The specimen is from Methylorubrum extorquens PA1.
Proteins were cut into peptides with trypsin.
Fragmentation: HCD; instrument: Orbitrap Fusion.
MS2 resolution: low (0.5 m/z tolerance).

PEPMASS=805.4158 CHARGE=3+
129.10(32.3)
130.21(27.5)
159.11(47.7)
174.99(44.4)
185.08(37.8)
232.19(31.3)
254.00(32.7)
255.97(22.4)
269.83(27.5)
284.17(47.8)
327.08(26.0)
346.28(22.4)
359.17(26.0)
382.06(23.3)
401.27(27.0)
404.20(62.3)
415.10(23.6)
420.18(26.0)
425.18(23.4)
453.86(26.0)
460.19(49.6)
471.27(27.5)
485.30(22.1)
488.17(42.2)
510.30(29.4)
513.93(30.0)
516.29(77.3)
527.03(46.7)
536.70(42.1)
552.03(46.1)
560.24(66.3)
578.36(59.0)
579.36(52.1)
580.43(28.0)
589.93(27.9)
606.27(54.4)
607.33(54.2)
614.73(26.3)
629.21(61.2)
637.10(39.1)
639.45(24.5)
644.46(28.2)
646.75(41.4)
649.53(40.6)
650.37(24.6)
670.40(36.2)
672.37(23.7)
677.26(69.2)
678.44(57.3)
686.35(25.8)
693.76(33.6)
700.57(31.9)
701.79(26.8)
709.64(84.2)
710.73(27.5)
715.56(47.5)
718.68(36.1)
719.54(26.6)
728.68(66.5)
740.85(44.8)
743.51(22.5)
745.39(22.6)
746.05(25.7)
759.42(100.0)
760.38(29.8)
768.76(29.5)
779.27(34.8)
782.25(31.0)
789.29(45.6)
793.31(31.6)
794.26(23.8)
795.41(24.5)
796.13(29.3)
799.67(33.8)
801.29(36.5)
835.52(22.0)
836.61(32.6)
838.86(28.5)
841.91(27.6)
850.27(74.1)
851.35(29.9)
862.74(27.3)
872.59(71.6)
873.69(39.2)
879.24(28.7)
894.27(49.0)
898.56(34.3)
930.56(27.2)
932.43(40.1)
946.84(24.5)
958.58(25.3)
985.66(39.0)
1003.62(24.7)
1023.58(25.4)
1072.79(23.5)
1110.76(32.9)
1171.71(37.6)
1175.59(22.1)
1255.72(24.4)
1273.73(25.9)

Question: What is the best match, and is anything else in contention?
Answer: GQWIGSIALSEPTAGSDLAGVQTR
Estimated confidence: confident

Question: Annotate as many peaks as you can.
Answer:
imm W	159.11
y1	174.99
y3	404.20
b4 or y4-18	485.30
y5	560.24
b6	629.21
y13^2	637.10
b8-18	795.41
p-18^3	799.67
y16^2	801.29
y10	1003.62
y12	1175.59

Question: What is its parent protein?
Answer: Acyl-CoA dehydrogenase (BK022_22685, A0A1S1P1A2), residues 128 to 151 (not unique: other genes encoding it, 2).